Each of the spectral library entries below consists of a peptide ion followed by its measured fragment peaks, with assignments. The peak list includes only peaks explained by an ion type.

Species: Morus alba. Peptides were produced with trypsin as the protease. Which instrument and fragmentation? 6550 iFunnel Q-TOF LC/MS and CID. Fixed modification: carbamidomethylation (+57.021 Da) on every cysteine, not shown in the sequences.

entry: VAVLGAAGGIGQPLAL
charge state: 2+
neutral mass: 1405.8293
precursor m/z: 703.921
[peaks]
(70.065 1000) Imm-P
(72.081 525) Imm-V
(86.095 310) Imm-L/I
(132.099 156) y1
(171.111 77) b2
(185.128 83) y2-18
(186.089 209) int(AGG)
(203.139 367) y2
(270.182 371) b3
(282.180 833) int(PLA)
(413.275 834) y4
(440.283 81) b5
(511.325 281) b6
(582.367 122) b7
(768.464 135) y8
(809.478 268) b10
(866.508 167) b11
(966.567 115) a12
(977.541 71) b12-17
(994.561 651) b12
Estimated confidence: 99%